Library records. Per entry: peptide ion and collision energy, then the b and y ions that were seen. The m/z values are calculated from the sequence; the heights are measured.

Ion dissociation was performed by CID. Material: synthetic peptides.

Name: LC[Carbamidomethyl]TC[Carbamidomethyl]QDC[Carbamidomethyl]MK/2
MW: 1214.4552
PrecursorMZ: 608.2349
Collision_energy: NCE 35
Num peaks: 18
274.122 203 b2
277.109 2 y4++
278.153 20 y2
341.138 2 y5++
375.170 35 b3
421.154 8 y6++
438.184 119 y3
471.678 39 y7++
535.200 28 b4
551.693 336 y8++
663.259 33 b5
681.269 95 y5
778.286 86 b6
841.300 209 y6
938.316 22 b7
942.348 999 y7
1069.357 49 b8
1102.378 19 y8

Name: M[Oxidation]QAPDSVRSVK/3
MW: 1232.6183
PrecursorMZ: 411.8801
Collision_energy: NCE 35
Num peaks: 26
147.113 33 y1
167.110 13 y3++
245.161 4 y4++
246.181 4 y2
276.101 175 b2
294.695 14 y5++
333.213 7 y3
338.211 757 y6++
347.138 143 b3
395.725 36 y7++
444.191 820 b4
444.251 820 y8++
451.213 9 b8++
479.769 999 y9++
489.314 18 y4
543.799 169 y10++
544.264 169 b10++
559.218 102 b5
588.383 13 y5
646.250 5 b6
675.415 23 y6
745.319 1 b7
790.442 8 y7
887.495 6 y8
901.420 1 b8
988.452 1 b9

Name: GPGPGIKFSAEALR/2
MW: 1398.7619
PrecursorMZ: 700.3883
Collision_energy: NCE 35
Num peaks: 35
212.103 12 b3
288.203 13 y2
304.182 1 b7++
309.156 17 b4
359.240 126 y3
366.177 87 b5
397.214 7 y7++
421.232 3 b9++
456.751 1 b10++
461.261 276 y8++
479.261 123 b6
488.283 42 y4
517.803 26 y9++
521.272 5 b11++
546.314 25 y10++
556.790 9 b12++
559.320 45 y5
594.840 999 y11++
607.356 64 b7
613.332 10 b13++
623.351 833 y12++
646.352 217 y6
671.878 183 y13++
754.425 37 b8
793.420 541 y7
841.457 23 b9
912.494 32 b10
921.515 638 y8
1034.599 94 y9
1041.536 132 b11
1091.621 55 y10
1112.573 31 b12
1188.674 88 y11
1225.658 93 b13
1245.695 90 y12

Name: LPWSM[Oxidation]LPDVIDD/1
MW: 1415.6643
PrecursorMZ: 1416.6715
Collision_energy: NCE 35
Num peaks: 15
461.224 17 y4
484.255 13 b4
631.291 306 b5
673.304 221 y6
744.375 520 b6
786.388 67 y7
841.428 6 b7
933.423 56 y8
956.455 274 b8
1020.455 169 y9
1055.523 513 b9
1168.607 622 b10
1206.535 167 y10
1283.634 999 b11
1303.588 127 y11

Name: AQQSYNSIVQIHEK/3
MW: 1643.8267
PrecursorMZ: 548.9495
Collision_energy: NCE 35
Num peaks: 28
200.103 79 b2
207.111 1 y3++
276.155 8 y2
327.682 7 y5++
328.162 20 b3
377.216 25 y6++
413.214 14 y3
415.194 43 b4
477.274 29 y8++
526.298 31 y4
534.296 63 y9++
578.257 3 b5
615.828 54 y10++
654.357 30 y5
659.344 272 y11++
692.300 6 b6
723.373 999 y12++
749.868 16 b13++
753.425 50 y6
779.332 74 b7
787.402 6 y13++
866.509 8 y7
892.416 8 b8
953.541 4 y8
1067.584 3 y9
1119.543 1 b10
1232.627 1 b11
1317.680 1 y11

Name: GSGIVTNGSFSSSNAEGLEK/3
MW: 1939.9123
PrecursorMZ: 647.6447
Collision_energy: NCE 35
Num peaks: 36
195.123 3 y3++
202.082 7 b3
223.634 6 y4++
276.155 45 y2
288.155 38 y5++
315.166 181 b4
323.674 6 y6++
389.239 15 y3
414.235 173 b5
424.211 47 y8++
446.261 104 y4
467.727 51 y9++
511.243 88 y10++
515.282 72 b6
575.304 200 y5
584.778 107 y11++
628.294 21 y12++
656.804 27 y13++
686.347 15 b8
760.384 89 y7
764.350 450 y15++
773.379 38 b9
813.884 999 y16++
847.416 76 y8
870.426 68 y17++
920.447 76 b10
934.448 65 y9
942.453 6 y19++
1007.479 36 b11
1021.480 45 y10
1094.511 18 b12
1168.548 9 y11
1181.543 5 b13
1255.580 1 y12
1312.602 1 y13
1495.666 2 b16

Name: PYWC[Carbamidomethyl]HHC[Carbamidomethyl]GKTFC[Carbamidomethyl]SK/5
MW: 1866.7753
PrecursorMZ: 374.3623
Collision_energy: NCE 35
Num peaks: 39
147.113 77 y1
197.591 14 y3++
234.145 224 y2
261.123 218 b2
271.126 44 y4++
276.474 16 y7+++
294.455 782 b6+++
329.818 663 y8+++
366.806 105 b8+++
385.697 62 y6++
394.175 310 y3
409.504 275 b9+++
414.208 171 y7++
421.190 999 y10+++
441.179 327 b6++
474.534 843 y11+++
492.210 169 b11+++
494.223 449 y8++
521.195 48 b7++
536.560 466 y12+++
541.244 92 y4
545.553 100 b12+++
549.705 36 b8++
562.752 139 y9++
574.564 26 b13+++
590.915 5 y13+++
607.233 21 b4
613.753 22 b9++
631.282 65 y10++
642.292 93 y5
664.277 15 b10++
711.297 19 y11++
744.292 61 b5
770.387 12 y6
804.337 3 y12++
827.408 5 y7
861.342 3 b13++
881.351 1 b6
987.439 1 y8

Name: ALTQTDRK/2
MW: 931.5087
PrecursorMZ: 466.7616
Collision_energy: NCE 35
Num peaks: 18
147.113 59 y1
185.128 111 b2
260.148 49 y4++
286.176 68 b3
303.214 535 y2
324.177 55 y5++
374.701 999 y6++
393.709 34 b7++
414.235 45 b4
418.241 115 y3
431.243 183 y7++
515.282 37 b5
519.289 243 y4
630.309 201 b6
647.347 189 y5
748.395 384 y6
786.410 73 b7
861.479 3 y7

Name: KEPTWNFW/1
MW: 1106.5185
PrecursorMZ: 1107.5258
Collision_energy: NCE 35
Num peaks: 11
352.166 12 y2
355.198 4 b3
456.245 27 b4
466.208 10 y3
642.325 129 b5
652.288 50 y4
753.336 12 y5
756.367 117 b6
850.388 999 y6
903.436 418 b7
979.431 79 y7

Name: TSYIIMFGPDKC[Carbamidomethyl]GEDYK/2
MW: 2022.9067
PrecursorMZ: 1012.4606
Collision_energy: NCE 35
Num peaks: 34
310.176 236 y2
352.150 97 b3
425.203 65 y3
465.234 139 b4
554.246 32 y4
556.240 12 y9++
578.318 137 b5
584.751 13 y10++
611.267 89 y5
658.285 25 y11++
707.331 78 b12++
709.359 89 b6
723.805 32 y12++
735.841 12 b13++
771.298 179 y6
780.347 157 y13++
800.363 28 b14++
856.427 108 b7
857.876 103 b15++
899.393 393 y7
913.449 51 b8
1111.472 427 y9
1125.529 34 b10
1168.494 999 y10
1253.623 31 b11
1315.562 603 y11
1413.654 56 b12
1446.603 496 y12
1470.676 9 b13
1559.687 182 y13
1599.718 98 b14
1672.771 7 y14
1714.745 604 b15
1877.808 51 b16

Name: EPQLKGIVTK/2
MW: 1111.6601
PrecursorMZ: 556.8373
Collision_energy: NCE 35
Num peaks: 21
227.103 8 b2
248.160 90 y2
327.184 3 b6++
347.229 76 y3
355.161 6 b3
383.727 3 b7++
433.261 8 b8++
443.790 311 y8++
468.245 27 b4
483.785 17 b9++
492.316 999 y9++
517.334 306 y5
596.340 21 b5
645.429 126 y6
653.362 3 b6
758.513 82 y7
766.446 11 b7
865.514 32 b8
886.572 95 y8
966.562 75 b9
983.625 6 y9

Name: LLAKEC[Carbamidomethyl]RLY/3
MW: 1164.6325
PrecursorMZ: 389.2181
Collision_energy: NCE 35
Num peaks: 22
182.081 4 y1
213.657 1 b4++
227.175 78 b2
278.179 1 b5++
295.165 1 y2
298.213 1 b3
306.152 1 y4++
358.194 1 b6++
426.307 1 b4
434.721 11 y6++
436.245 3 b7++
451.266 1 y3
470.239 999 y7++
492.787 6 b8++
526.781 169 y8++
555.350 1 b5
611.297 3 y4
715.381 1 b6
740.340 7 y5
868.435 1 y6
871.482 1 b7
939.472 1 y7